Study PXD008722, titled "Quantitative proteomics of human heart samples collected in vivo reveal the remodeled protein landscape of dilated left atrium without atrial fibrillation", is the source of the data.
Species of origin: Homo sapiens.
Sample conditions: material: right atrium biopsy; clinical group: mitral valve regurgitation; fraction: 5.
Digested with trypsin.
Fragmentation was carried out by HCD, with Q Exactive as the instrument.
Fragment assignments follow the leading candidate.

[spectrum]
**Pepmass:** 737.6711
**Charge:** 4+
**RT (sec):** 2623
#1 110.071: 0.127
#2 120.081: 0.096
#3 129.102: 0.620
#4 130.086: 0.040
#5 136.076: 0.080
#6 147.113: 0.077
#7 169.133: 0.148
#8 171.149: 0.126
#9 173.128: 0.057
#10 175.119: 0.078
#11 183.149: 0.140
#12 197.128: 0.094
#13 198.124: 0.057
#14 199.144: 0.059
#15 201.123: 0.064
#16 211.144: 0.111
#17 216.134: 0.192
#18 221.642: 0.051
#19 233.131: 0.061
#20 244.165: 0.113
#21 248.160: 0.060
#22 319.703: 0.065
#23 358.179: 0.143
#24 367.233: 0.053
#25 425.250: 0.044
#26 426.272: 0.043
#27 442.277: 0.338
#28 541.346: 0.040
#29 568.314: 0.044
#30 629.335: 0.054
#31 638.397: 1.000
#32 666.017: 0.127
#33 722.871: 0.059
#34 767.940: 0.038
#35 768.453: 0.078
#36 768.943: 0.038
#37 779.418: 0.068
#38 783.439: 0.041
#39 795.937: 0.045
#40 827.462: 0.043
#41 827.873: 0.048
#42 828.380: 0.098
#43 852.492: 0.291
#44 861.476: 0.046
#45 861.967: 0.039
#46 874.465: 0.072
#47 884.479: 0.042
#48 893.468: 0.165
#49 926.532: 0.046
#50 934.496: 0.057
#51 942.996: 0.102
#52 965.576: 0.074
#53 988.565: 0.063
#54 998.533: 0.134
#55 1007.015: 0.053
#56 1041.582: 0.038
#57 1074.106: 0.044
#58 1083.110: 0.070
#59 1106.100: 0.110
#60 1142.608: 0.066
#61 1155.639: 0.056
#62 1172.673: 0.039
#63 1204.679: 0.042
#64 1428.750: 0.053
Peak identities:
110.07,Imm-H
169.13,int(VP-CO)
175.12,y1
183.15,int(PI-CO)
197.13,int(VP)
198.12,b2-H2O
211.14,int(PI)
216.13,b2
221.64,y4++
319.70,y6++
358.18,int(PIM(ox))
367.23,int(VPVA)
425.25,y4-NH3
426.27,b4
442.28,y4
541.35,y5
568.31,b11++
638.40,y6
783.44,b7
852.49,y8
965.58,y9
1074.11,y21-H2O++
1083.11,y21++
1106.10,b21++
1155.64,b22++
Interpretation: SKPIPIM(ox)PASPQKGHAVNLLDVPVPVAR (good, 90%)
Monoisotopic mass: 2946.6477 Da
Error: +2.6 ppm
Share of listed intensity explained: 52%
Cleavages seen: 11 of 27
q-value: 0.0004
Protein's organism: Homo sapiens
Stretches of unproven order: S1-K2, P3-I4, P5-M7, P8-P11, Q12-L19, P25-A27